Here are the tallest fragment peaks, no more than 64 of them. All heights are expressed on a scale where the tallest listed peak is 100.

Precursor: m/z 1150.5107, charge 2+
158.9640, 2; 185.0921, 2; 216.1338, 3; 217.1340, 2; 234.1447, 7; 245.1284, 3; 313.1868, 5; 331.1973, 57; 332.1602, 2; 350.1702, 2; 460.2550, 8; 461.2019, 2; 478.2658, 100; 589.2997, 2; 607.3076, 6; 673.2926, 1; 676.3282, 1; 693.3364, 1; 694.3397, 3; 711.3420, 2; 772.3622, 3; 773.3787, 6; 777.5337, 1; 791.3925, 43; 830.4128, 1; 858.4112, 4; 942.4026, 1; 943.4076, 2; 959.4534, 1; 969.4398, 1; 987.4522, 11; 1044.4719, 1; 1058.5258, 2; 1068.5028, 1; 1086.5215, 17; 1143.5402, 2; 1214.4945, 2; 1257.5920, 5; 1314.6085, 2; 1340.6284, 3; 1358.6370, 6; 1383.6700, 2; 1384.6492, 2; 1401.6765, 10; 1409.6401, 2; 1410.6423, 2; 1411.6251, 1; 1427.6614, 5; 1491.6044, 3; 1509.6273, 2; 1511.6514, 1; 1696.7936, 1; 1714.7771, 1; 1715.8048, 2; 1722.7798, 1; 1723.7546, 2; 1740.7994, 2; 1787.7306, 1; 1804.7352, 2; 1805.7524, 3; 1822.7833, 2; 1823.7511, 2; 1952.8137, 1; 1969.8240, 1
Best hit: GSAVATSHFEVGNTC(triox)PSEFPSK
Chance of being right: 90%
Modifications: trioxidation on C15; Calculated mass: 2299.0063 Da; Cleavages seen: 13 of 21; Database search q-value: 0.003; Protein match: PHD finger protein 3 (PHF3, Q92576); Location: 1757-1778; Measured neutral mass: 2299.007 Da; Order taken from the database: G1-H8, S21-K22
Annotation:
158.9640, 2 "unknown"; 185.0921, 2 "internal PS"; 216.1338, 3 "y2-H2O"; 217.1340, 2 "internal FP-CO"; 234.1447, 7 "y2"; 245.1284, 3 "internal FP"; 313.1868, 5 "y3-H2O"; 331.1973, 57 "y3"; 332.1602, 2 "internal FPS"; 350.1702, 2 "unknown"; 460.2550, 8 "y4-H2O"; 461.2019, 2 "internal PSEF"; 478.2658, 100 "y4"; 589.2997, 2 "y5-H2O"; 607.3076, 6 "y5"; 673.2926, 1 "unknown"; 676.3282, 1 "y6-H2O"; 693.3364, 1 "b8-H2O"; 694.3397, 3 "y6"; 711.3420, 2 "b8"; 772.3622, 3 "unknown"; 773.3787, 6 "y7-H2O"; 777.5337, 1 "unknown"; 791.3925, 43 "y7"; 830.4128, 1 "a9"; 858.4112, 4 "b9"; 942.4026, 1 "unknown"; 943.4076, 2 "unknown"; 959.4534, 1 "a10"; 969.4398, 1 "b10-H2O"; 987.4522, 11 "b10"; 1044.4719, 1 "unknown"; 1058.5258, 2 "a11"; 1068.5028, 1 "b11-H2O"; 1086.5215, 17 "b11"; 1143.5402, 2 "b12"; 1214.4945, 2 "y11"; 1257.5920, 5 "b13"; 1314.6085, 2 "unknown"; 1340.6284, 3 "b14-H2O"; 1358.6370, 6 "b14"; 1383.6700, 2 "unknown"; 1384.6492, 2 "unknown"; 1401.6765, 10 "unknown"; 1409.6401, 2 "unknown"; 1410.6423, 2 "unknown"; 1411.6251, 1 "unknown"; 1427.6614, 5 "unknown"; 1491.6044, 3 "b15-H2O"; 1509.6273, 2 "b15"; 1511.6514, 1 "unknown"; 1696.7936, 1 "unknown"; 1714.7771, 1 "unknown"; 1715.8048, 2 "unknown"; 1722.7798, 1 "unknown"; 1723.7546, 2 "unknown"; 1740.7994, 2 "unknown"; 1787.7306, 1 "unknown"; 1804.7352, 2 "b18-H2O"; 1805.7524, 3 "b18-H2O isotope"; 1822.7833, 2 "unknown"; 1823.7511, 2 "unknown"; 1952.8137, 1 "unknown"; 1969.8240, 1 "b19"

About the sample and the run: The biological material was derived from Homo sapiens. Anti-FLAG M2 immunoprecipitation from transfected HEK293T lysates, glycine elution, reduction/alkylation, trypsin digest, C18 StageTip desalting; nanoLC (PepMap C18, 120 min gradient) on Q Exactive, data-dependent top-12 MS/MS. Recorded for this sample: strain: HEK293T; material: cells (anti-FLAG immunoprecipitate); time: 48 h after transfection. The proteins underwent trypsin digestion. Fragmentation by HCD; spectra measured on Q Exactive.